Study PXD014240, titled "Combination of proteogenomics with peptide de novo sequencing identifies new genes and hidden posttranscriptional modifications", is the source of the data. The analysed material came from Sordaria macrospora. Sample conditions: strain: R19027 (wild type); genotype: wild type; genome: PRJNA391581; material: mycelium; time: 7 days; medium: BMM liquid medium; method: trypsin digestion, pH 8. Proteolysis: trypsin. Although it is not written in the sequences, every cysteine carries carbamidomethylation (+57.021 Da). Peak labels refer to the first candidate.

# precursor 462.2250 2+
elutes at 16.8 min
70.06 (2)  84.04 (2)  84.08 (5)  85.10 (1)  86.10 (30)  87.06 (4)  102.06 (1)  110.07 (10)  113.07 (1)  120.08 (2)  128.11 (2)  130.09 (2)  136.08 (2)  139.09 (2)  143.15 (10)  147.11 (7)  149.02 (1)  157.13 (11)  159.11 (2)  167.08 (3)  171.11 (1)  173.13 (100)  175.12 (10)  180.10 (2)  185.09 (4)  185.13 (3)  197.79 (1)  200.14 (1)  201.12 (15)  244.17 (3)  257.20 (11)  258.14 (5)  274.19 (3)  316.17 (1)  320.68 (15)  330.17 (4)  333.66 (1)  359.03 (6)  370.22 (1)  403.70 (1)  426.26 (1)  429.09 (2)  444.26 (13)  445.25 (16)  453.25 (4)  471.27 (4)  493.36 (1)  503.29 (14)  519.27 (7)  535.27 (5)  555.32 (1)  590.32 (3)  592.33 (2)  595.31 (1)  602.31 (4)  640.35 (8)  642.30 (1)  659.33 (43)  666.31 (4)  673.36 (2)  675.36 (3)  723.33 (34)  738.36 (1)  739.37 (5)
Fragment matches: imm(L/I) = 86.10; imm(N) = 87.06; int. LG = 171.11; a2 = 173.13; y1 = 175.12; b2 = 201.12; b3 = 258.14; y2 = 274.19; y5(2+) = 333.66; y4-CH4SO = 471.27; y4 = 535.27; y5-CH4SO = 602.31; y6-CH4SO = 659.33; y5 = 666.31; y6 = 723.33
Candidate: SLGMNM[Oxidation]VR 50%; alternatively SLGM[Oxidation]NMVR 45%
Positional isomers that this scan does not fully resolve.
Precursor neutral mass: 922.435 Da